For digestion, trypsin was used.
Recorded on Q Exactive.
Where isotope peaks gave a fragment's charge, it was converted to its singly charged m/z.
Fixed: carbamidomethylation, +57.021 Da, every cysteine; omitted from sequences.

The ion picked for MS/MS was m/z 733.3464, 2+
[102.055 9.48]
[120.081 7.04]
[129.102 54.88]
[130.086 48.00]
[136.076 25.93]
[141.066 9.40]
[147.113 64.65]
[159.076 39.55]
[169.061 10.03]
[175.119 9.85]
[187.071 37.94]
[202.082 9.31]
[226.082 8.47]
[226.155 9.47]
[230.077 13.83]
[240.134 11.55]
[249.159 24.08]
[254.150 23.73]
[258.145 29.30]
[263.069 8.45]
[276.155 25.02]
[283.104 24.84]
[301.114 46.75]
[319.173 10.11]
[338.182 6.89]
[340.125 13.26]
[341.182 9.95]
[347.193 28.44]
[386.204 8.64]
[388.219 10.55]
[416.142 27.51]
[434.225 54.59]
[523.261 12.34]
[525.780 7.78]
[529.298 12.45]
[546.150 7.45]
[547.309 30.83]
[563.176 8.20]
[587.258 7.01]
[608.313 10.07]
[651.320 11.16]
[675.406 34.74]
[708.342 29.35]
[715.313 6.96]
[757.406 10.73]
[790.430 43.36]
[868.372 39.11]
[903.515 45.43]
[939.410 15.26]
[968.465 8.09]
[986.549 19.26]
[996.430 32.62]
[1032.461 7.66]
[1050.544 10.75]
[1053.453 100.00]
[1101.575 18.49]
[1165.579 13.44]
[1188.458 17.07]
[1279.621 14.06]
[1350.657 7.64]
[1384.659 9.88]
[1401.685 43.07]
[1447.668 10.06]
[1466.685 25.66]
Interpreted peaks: y1 (147.113), y2 (276.155), y3 (347.193), y4 (434.225), y5 (547.309), y6 (675.406), y7 (790.430), y8 (903.515), y9 (1050.544), y9(2+) (525.780), y10 (1165.579), y11 (1279.621), y12 (1350.657), b2 (187.071), b3 (301.114), b4 (416.142), b5 (563.176), b9 (1032.461), y1-H2O (129.102), y1-NH3 (130.086), y2-H2O (258.145), y5-H2O (529.298), y9-CH4SO (986.549), y10-CH4SO (1101.575), b2-H2O (169.061), b3-H2O (283.104), b5-NH3 (546.150), b9-CH4SO (968.465), b11-NH3(2+) (587.258), a2 (159.076), internal ND-CO (202.082), internal ND (230.077), internal DM[Oxidation] (263.069), imm. E (102.055)
Rank 1: DANDM[Oxidation]LDKLSAEK - 99%
Modifications: oxidation on M5; Formula: C59H100N16O25S; Mass error: +1.1 ppm; Share of listed intensity explained: 60%; Cleavages seen: 12 of 12; Neutral mass: 1464.678 Da